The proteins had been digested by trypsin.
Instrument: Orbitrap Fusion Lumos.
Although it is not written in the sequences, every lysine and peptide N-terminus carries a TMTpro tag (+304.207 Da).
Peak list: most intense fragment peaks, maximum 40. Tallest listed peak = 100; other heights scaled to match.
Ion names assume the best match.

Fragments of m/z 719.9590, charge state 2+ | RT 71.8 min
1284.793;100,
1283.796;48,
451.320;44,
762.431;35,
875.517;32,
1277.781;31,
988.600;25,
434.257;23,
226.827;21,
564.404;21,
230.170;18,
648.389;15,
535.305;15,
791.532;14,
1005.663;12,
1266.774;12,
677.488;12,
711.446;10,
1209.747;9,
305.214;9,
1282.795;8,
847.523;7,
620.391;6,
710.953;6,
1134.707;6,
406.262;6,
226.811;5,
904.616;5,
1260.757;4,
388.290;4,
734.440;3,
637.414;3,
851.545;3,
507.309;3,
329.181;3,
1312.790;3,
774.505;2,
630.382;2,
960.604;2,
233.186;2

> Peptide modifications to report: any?
The answer is no.

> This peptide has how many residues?
Number of residues: 7.

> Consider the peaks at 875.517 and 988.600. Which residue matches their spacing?
Gap: 113.083 | Match: leucine or isoleucine (L/I) | Residue mass: 113.084

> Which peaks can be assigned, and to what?
451.32  y(1) +K
564.40  y(2) +L
677.49  y(3) +L
791.53  y(4) +N
904.62  y(5) +L
1005.66  y(6) +T
434.26  b(1) +E
535.31  b(2) +T
648.39  b(3) +L
762.43  b(4) +N
875.52  b(5) +L
988.60  b(6) +L
774.51  y(4)-17
630.38  b(3)-18
406.26  a(1)
507.31  a(2)
620.39  a(3)
734.44  a(4)
847.52  a(5)
960.60  a(6)
710.95  prec-18^2
711.45  prec-17^2
329.18  int(TLN)
305.21  whole tag

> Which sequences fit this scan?
ETLNLLK
Confidence: very high

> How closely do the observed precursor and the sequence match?
Error -1.2 ppm vs. calculated m/z 719.9599.